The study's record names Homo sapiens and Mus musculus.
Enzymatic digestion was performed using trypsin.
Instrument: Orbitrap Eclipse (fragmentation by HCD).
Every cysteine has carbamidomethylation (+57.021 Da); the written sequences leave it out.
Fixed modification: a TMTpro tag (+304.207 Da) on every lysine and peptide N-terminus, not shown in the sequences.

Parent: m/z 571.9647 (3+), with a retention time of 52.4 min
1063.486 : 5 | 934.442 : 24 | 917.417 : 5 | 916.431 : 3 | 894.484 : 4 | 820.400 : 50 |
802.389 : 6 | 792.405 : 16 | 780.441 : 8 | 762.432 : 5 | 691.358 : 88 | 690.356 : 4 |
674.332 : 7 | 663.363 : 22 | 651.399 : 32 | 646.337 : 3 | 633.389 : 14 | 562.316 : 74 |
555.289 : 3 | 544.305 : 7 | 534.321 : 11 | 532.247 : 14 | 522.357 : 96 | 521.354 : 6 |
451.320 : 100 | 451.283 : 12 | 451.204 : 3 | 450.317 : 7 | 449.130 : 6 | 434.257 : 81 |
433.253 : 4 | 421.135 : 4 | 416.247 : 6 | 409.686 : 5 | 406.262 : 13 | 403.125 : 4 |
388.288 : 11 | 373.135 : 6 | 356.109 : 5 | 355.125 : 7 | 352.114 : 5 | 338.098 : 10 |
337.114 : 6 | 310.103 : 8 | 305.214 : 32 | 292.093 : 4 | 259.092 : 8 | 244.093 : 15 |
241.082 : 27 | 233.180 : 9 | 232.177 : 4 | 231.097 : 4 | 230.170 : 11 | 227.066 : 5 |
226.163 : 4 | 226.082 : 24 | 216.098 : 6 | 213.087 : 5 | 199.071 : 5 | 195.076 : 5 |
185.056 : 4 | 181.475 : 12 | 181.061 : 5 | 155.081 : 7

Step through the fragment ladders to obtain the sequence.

The precursor is at m/z 571.9647, its charge is 3+, and its neutral mass is 1712.872 Da.

y ladder from the C-terminus, baseline water + proton = 19.018:
y1 451.320: +432.302 = K(+304.21)
y2 522.357: +71.037 = A
y3 651.399: +129.042 = E
y4 780.441: +129.042 = E
y5 894.484: +114.043 = N
Gap between the last y ion and the whole peptide (MH+): 819.40 = an unresolved gap

b ladder, starting at 1.007 for a proton, read from the N-terminus:
b1 434.257: +433.250 = E with the terminal +304.21
b2 562.316: +128.059 = Q
b3 691.358: +129.042 = E
b4 820.400: +129.042 = E
b5 934.442: +114.042 = N
b6 1063.486: +129.044 = E
Subtracting water and the last b ion from MH+: 632.38 = an unresolved gap

The match is EQEENEEAK (calculated mass 1712.871 Da).

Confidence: 0.99
Identified fragments: {"int EN-CO": 216.098, "int EN-H2O": 226.082, "y1 2+": 226.163, "int EE-CO": 231.097, "int EE-H2O": 241.082, "int EN": 244.093, "int EE": 259.092, "cleaved tag": 305.214, "int EEN-H2O": 355.125, "int EEN": 373.135, "a1": 406.262, "b1": 434.257, "y1": 451.320, "y2": 522.357, "a2": 534.321, "b2-H2O": 544.305, "b2": 562.316, "y3-H2O": 633.389, "y3": 651.399, "a3": 663.363, "b3-NH3": 674.332, "b3": 691.358, "y4-H2O": 762.432, "y4": 780.441, "a4": 792.405, "b4-H2O": 802.389, "b4": 820.400, "y5": 894.484, "b5-H2O": 916.431, "b5-NH3": 917.417, "b5": 934.442, "b6": 1063.486}